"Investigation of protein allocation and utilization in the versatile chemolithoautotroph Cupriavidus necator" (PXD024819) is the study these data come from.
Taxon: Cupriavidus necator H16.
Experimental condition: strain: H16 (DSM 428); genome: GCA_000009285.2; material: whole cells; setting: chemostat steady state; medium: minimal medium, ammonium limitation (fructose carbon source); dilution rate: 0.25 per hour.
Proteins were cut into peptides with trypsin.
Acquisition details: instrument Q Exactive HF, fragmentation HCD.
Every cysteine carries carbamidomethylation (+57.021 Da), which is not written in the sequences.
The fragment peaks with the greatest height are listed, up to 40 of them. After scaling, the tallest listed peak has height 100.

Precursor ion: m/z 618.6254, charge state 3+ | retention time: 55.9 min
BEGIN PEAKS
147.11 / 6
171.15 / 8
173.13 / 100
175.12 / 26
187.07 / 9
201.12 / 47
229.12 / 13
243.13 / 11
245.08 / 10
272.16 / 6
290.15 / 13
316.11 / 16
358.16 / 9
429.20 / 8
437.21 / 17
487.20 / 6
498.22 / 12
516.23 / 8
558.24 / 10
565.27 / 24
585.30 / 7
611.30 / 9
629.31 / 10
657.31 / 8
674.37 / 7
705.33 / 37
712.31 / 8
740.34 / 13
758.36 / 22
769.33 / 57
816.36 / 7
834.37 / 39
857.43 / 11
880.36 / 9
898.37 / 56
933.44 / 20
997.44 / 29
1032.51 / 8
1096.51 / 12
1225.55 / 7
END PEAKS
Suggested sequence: SLADELEVVEGM(ox)QFDR, fairly high, 85% / SLEGELEVVEGM(ox)QFDR, very low, 15%
Monoisotopic mass: 1852.8513 Da
Error: +1.7 ppm
Intensity explained: 93%
Bond coverage: 13 of 15
From protein: Chaperonin GroEL (groEL, Q0KDR7)
Taxon: Cupriavidus necator
Order taken from the database: S1-L2, D4-E5
Fragment annotation, assuming the first: 173.13 a2, 175.12 y1, 187.07 internal AD, 201.12 b2, 229.12 internal EV, 243.13 internal EL, 245.08 internal DE, 272.16 b3, 290.15 y2, 316.11 internal ADE, 358.16 internal DEL, 429.20 internal LADE, 437.21 y3, 487.20 internal DELE, 498.22 b5-H2O, 516.23 b5, 565.27 y4, 611.30 b6-H2O, 629.31 b6, 705.33 y6-CH4SO, 712.31 y5, 740.34 b7-H2O, 758.36 b7, 769.33 y6, 834.37 y7-CH4SO, 857.43 b8, 880.36 y7-H2O, 898.37 y7, 933.44 y8-CH4SO, 997.44 y8, 1032.51 y9-CH4SO, 1096.51 y9, 1225.55 y10